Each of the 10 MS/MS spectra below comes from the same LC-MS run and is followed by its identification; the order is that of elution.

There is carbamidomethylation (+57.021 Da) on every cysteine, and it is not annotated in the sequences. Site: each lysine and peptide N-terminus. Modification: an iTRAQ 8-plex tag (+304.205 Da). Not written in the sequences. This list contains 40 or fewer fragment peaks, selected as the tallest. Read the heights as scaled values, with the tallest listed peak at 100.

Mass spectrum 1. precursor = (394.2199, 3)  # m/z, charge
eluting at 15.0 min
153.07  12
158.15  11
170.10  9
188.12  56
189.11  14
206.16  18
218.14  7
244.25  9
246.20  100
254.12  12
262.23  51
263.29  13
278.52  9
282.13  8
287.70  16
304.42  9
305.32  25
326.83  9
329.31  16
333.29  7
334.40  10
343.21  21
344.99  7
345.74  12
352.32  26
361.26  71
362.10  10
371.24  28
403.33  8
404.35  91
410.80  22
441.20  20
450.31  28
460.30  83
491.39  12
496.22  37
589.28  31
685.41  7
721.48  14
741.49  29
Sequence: VSTEVDAR (99%)
Intensity explained: 51%
Observed mass: 1179.638 Da
Fragment annotation: y2 +AR (246.20), y3 +D (361.26), y4 +V (460.30), y5 +E (589.28), y6²⁺ +T (345.74), b1 +V (404.35), b2 +S (491.39), b4 +TE (721.48), b5²⁺ +V (410.80), y1-NH3 (158.15), y3-H2O (343.21), b4-H2O²⁺ (352.32), y3+i (362.10)

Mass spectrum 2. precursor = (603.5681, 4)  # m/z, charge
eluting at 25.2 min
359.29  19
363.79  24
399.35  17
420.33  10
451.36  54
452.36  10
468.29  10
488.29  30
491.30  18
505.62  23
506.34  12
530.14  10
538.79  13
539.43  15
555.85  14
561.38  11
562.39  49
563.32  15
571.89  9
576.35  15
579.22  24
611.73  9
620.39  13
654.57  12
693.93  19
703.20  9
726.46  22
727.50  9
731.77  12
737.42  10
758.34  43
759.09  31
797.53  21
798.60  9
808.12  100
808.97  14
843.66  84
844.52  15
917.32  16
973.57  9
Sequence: DKEEEM[Oxidation]EVAM[Oxidation]QK (99%)
Intensity explained: 68%
Observed mass: 2410.243 Da
Fragment annotation: y1 +K (451.36), y2 +Q (579.22), y3 +M[Oxidation] (726.46), y3²⁺ (363.79), y4 +A (797.53), y4²⁺ (399.35), b1 +D (420.33), b3²⁺ +KE (491.30), b4²⁺ +E (555.85), b5²⁺ +E (620.39), b6²⁺ +M[Oxidation] (693.93), b7²⁺ +E (758.34), b8²⁺ +V (808.12), b9²⁺ +A (843.66), b10²⁺ +M[Oxidation] (917.32), y2-H2O (561.38), y2-NH3 (562.39), y1+i (452.36), y2-NH3+i (563.32), y3+i (727.50), y4+i (798.60)

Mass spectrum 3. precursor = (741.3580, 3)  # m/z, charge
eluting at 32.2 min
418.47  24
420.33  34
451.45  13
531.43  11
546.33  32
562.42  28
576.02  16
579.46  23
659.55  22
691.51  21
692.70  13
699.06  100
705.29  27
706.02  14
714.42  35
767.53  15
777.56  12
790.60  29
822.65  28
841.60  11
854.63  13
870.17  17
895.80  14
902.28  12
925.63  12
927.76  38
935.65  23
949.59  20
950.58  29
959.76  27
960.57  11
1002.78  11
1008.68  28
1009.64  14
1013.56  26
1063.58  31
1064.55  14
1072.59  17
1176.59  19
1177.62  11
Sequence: DFTVSAM[Oxidation]HGDM[Oxidation]DQK (99%)
Intensity explained: 30%
Observed mass: 2221.052 Da
Fragment annotation: y1 +K (451.45), y2 +Q (579.46), y4 +M[Oxidation]D (841.60), y6 +GD (1013.56), y7²⁺ +H (576.02), y13²⁺ (902.28), b1 +D (420.33), b4 +FTV (767.53), b5 +S (854.63), b6 +A (925.63), b7 +M[Oxidation] (1072.59), b10²⁺ +HGD (691.51), b12²⁺ +M[Oxidation]D (822.65), y2-NH3 (562.42)

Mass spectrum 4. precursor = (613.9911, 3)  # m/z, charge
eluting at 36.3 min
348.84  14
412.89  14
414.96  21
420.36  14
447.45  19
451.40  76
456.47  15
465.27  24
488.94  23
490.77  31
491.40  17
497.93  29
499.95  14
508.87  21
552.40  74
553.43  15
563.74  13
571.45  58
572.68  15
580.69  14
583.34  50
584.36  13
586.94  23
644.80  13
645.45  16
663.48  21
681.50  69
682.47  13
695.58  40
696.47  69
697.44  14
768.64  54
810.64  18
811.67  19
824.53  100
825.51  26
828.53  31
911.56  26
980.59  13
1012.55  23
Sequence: DYIQSTM[Oxidation]ETK (99%)
Intensity explained: 77%
Observed mass: 1838.951 Da
Fragment annotation: y1 +K (451.40), y2 +T (552.40), y3 +E (681.50), y4 +M[Oxidation] (828.53), y4²⁺ (414.96), y5²⁺ +T (465.27), y6²⁺ +S (508.87), b1 +D (420.36), b2 +Y (583.34), b3 +I (696.47), b4 +Q (824.53), b5 +S (911.56), b6 +T (1012.55), b7²⁺ +M[Oxidation] (580.69), b8²⁺ +E (644.80), b9²⁺ +T (695.58), y3-H2O (663.48), y6-H2O²⁺ (499.95), b5-H2O²⁺ (447.45), b6-H2O²⁺ (497.93), b7-H2O²⁺ (571.45), b5²⁺ or y5-H2O²⁺ (456.47), y2+i (553.43), b2+i (584.36), y3+i (682.47), b3+i (697.44), b4+i (825.51)

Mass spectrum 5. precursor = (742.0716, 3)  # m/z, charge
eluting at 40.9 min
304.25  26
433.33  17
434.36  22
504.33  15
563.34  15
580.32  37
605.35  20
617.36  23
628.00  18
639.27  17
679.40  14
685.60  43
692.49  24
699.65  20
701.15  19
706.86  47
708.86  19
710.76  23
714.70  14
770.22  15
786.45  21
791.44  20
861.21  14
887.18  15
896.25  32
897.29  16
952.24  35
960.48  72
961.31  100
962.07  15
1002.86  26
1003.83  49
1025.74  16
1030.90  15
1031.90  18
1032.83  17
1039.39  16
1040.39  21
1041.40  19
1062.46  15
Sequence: EEEVQQQKLAEER (95%)
Intensity explained: 37%
Observed mass: 2223.193 Da
Fragment annotation: y2 +ER (304.25), y3 +E (433.33), y4 +A (504.33), y5 +L (617.36), y12²⁺ (896.25), b1 +E (434.36), b2 +E (563.34), b3 +E (692.49), b4 +V (791.44), b9²⁺ (861.21), b11²⁺ +AE (961.31), b12²⁺ +E (1025.74), y12-H2O²⁺ (887.18), b11-H2O²⁺ (952.24)

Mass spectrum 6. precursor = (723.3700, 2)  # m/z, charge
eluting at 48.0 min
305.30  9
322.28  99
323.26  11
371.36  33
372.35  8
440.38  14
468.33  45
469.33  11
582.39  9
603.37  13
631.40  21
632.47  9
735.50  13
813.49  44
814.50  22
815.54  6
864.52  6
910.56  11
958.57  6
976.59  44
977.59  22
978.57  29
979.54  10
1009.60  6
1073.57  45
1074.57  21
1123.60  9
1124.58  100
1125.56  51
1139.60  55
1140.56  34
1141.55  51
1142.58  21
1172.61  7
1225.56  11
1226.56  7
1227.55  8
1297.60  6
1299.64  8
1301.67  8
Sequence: YNEAQVDFR (99%)
Intensity explained: 44%
Observed mass: 1444.725 Da
Fragment annotation: y2 +FR (322.28), y6 (735.50), y7 +E (864.52), y8 +N (978.57), b1 +Y (468.33), b2 +N (582.39), b5 +EAQ (910.56), b6 +V (1009.60), b7 +D (1124.58), y2-NH3 (305.30), a1 (440.38), b1+i (469.33), y8+i (979.54), b7+i (1125.56)

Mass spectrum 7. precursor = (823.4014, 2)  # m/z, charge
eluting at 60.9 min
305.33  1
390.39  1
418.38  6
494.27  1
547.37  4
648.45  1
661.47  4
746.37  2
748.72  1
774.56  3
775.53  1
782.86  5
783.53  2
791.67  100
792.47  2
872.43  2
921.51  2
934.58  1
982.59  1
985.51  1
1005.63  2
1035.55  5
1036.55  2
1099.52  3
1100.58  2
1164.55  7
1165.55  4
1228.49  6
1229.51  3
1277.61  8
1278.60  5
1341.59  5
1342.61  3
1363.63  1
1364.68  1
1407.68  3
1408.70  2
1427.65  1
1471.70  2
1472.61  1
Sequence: IENLCAM[Oxidation]GFDR (90%)
Intensity explained: 21%
Observed mass: 1644.788 Da
Fragment annotation: y4 (494.27), y7 +CAM[Oxidation] (872.43), y9 +NL (1099.52), y10 +E (1228.49), b1 +I (418.38), b2 +E (547.37), b3 +N (661.47), b4 +L (774.56), b5 +C (934.58), b6 +A (1005.63), b10 (1471.70), a1 (390.39), b4+i (775.53), y9+i (1100.58), y10+i (1229.51), b10+i (1472.61)

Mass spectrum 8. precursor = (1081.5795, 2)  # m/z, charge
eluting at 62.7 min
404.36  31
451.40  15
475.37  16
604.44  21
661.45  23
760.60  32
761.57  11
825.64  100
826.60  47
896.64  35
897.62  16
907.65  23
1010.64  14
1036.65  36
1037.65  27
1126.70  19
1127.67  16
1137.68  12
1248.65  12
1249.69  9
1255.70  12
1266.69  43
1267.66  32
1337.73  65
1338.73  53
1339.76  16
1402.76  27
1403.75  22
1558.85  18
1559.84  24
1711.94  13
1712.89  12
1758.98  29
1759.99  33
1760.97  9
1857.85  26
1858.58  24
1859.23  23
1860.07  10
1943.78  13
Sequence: VAEGVFETEAPGGYK (99%)
Intensity explained: 84%
Observed mass: 2161.144 Da
Fragment annotation: y1 +K (451.40), y5 (825.64), y6 +A (896.64), y8 +TE (1126.70), y9 +E (1255.70), y10 +F (1402.76), y12 +GV (1558.85), y14 +AE (1758.98), b1 +V (404.36), b2 +A (475.37), b3 +E (604.44), b4 +G (661.45), b5 +V (760.60), b6 +F (907.65), b7 +E (1036.65), b8 +T (1137.68), b9 +E (1266.69), b10 +A (1337.73), b14 (1711.94), b9-H2O (1248.65), b5+i (761.57), y5+i (826.60), y6+i (897.62), b7+i (1037.65), y8+i (1127.67), b9-H2O+i (1249.69), b9+i (1267.66), b10+i (1338.73), y10+i (1403.75), b14+i (1712.89), y14+i (1759.99)

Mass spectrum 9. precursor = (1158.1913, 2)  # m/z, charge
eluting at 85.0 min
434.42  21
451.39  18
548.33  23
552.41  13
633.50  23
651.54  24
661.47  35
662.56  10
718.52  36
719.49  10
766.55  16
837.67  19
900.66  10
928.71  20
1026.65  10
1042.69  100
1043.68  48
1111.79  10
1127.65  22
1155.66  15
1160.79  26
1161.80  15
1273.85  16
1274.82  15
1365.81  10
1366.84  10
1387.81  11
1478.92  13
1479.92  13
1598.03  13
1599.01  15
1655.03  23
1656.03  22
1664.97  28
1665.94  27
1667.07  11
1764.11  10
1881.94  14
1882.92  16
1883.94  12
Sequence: EGGLGPLNIPLLADVTK (99%)
Intensity explained: 88%
Observed mass: 2314.368 Da
Fragment annotation: y1 +K (451.39), y2 +T (552.41), y3 +V (651.54), y4 +D (766.55), y5 +A (837.67), y8 +PLL (1160.79), y9 +I (1273.85), y10 +N (1387.81), y12 +PL (1598.03), y13 +G (1655.03), b1 +E (434.42), b3 +GG (548.33), b4 +L (661.47), b5 +G (718.52), b7 +PL (928.71), b8 +N (1042.69), b9 +I (1155.66), b11 +PL (1365.81), b12 +L (1478.92), b14 +AD (1664.97), b15 +V (1764.11), a7 (900.66), a4 or y3-H2O (633.50), b4+i (662.56), b5+i (719.49), b8+i (1043.68), y8+i (1161.80), y9+i (1274.82), b11+i (1366.84), b12+i (1479.92), y12+i (1599.01), y13+i (1656.03), b14+i (1665.94)

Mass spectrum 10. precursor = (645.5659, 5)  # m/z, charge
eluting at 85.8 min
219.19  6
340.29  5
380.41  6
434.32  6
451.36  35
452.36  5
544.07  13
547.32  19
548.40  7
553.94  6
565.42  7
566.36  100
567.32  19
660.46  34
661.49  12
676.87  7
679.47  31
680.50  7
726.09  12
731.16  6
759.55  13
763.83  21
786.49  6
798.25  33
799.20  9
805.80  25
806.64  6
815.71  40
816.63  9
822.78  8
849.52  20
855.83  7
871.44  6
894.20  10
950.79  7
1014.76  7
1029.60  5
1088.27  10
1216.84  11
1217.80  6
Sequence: ELLVDCYKPTEAFISGLLDK (99%)
Intensity explained: 68%
Observed mass: 3222.793 Da
Fragment annotation: y1 +K (451.36), y2 +D (566.36), y3 +L (679.47), y3²⁺ (340.29), y5 +GL (849.52), y12²⁺ (798.25), y16³⁺ (822.78), y17³⁺ +V (855.83), b1 +E (434.32), b2 +L (547.32), b3 +L (660.46), b4 +V (759.55), b4²⁺ (380.41), b8²⁺ (815.71), b13²⁺ (1088.27), b16²⁺ +ISG (1216.84), y1+i (452.36), y2+i (567.32), y3+i (680.50)

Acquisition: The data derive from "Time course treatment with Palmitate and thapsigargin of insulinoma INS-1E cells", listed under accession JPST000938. Source species: Rattus rattus. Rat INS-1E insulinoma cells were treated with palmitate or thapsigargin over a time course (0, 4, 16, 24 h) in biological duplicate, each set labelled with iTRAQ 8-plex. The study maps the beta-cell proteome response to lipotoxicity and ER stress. Conditions of this sample: material: INS-1E insulinoma cells; strain: INS-1E. Proteolysis was carried out with trypsin. Instrument: LTQ Orbitrap Velos, CID. Fragment m/z values are accurate only to about 0.5.